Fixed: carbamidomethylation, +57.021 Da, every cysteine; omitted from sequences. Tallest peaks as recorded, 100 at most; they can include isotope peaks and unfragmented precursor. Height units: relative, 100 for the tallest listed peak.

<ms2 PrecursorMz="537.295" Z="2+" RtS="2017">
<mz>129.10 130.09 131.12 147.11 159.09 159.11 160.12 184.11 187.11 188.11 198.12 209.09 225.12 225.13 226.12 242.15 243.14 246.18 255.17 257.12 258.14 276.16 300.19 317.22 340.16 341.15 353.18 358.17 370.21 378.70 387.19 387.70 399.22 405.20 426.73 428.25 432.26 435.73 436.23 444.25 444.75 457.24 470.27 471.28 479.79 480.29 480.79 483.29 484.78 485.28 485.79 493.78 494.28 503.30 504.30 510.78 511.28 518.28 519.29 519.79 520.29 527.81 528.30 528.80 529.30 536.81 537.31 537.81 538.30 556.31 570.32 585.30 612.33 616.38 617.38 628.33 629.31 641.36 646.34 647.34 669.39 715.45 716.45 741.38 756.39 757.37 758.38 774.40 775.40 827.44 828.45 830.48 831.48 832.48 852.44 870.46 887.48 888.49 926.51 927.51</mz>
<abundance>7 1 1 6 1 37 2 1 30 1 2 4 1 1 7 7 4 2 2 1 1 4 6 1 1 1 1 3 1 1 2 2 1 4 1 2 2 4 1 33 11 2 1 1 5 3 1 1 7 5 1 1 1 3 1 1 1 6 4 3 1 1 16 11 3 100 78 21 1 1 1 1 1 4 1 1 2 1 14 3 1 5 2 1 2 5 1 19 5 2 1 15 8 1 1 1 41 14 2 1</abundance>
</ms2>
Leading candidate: SVLQQLEEK
ID confidence: 0.99
Other contenders: none in contention
PTMs: none; Formula: C46H80N12O17; Theoretical neutral mass: 1072.5764 Da; Share of listed intensity explained: 45%; Measured neutral mass: 1072.575 Da; Stretches of unproven order: none
Annotated peaks:
147.11 → y1
276.16 → y2
405.20 → y3
518.28 → y4
646.34 → y5
774.40 → y6
387.70 → y6^2
887.48 → y7
444.25 → y7^2
493.78 → y8^2
187.11 → b2
300.19 → b3
428.25 → b4
556.31 → b5
669.39 → b6
129.10 → y1-H2O
130.09 → y1-NH3
258.14 → y2-H2O
387.19 → y3-H2O
628.33 → y5-H2O
629.31 → y5-NH3
756.39 → y6-H2O
757.37 → y6-NH3
378.70 → y6-H2O^2
870.46 → y7-NH3
435.73 → y7-NH3^2
159.11 → a2
242.15 → int. LQ
257.12 → int. QQ
370.21 → int. LQQ
483.29 → int. LQQL
160.12 → a2 isotope
188.11 → b2 isotope
436.23 → y7-NH3^2 isotope
444.75 → y7^2 isotope
494.28 → y8^2 isotope
647.34 → y5 isotope
758.38 → y6-NH3 isotope
775.40 → y6 isotope
888.49 → y7 isotope
Another precursor seems to contribute: NKDVLAWVK [z=2] - b2 243.14, y2 246.18, b3 358.17, y3 432.26, b4 457.24, y4 503.30, b5 570.32, y5 616.38, b6 641.36, y6 715.45, b7 827.44, y7 830.48, b8 926.51

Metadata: Experimental condition: run type: standard. Tandem mass spectra were obtained by HCD. The peptides are synthetic standards.